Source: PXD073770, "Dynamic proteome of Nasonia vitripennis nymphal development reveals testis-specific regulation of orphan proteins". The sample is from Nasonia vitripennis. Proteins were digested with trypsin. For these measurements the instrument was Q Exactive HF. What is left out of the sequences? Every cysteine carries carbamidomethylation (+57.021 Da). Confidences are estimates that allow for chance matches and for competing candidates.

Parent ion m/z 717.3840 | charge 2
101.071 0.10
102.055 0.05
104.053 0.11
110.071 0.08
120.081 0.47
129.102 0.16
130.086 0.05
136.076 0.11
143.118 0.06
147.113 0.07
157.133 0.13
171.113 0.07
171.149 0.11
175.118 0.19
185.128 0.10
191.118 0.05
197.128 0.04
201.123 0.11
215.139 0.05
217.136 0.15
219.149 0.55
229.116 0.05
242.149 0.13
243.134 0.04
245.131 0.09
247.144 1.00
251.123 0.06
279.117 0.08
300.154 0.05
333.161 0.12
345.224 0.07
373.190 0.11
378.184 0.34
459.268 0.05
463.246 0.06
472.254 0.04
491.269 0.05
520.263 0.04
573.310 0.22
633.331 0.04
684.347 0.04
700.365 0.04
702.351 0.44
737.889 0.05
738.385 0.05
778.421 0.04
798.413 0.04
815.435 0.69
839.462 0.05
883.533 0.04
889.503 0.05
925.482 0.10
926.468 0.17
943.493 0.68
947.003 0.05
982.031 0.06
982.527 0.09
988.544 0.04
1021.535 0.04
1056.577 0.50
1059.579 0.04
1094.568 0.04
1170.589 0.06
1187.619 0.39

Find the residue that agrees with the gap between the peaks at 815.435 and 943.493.
With a residue mass of 128.059, glutamine (Q) matches the gap of 128.058.

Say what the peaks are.
101.071 imm. Q
102.055 imm. E
104.053 imm. M
120.081 imm. F
143.118 int. GL-CO
171.113 int. GL
175.118 y1
215.139 int. LE-CO
217.136 int. ML-CO
219.149 a2
242.149 int. LQ
243.134 int. LE
245.131 int. ML
247.144 b2
279.117 int. FM
345.224 y3
373.190 int. MLQ
378.184 b3
459.268 y4
463.246 y8-H2O²⁺
472.254 y8²⁺
491.269 b4
573.310 y5
684.347 y6-H2O
702.351 y6
798.413 y7-NH3
815.435 y7
925.482 y8-H2O
926.468 y8-NH3
943.493 y8
1056.577 y9
1170.589 y10-NH3
1187.619 y10

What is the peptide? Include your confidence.
1) VFMLQLENNGLR - near certain

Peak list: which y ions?
y1, y3, y4, y5, y6, y7, y8, y9 and y10.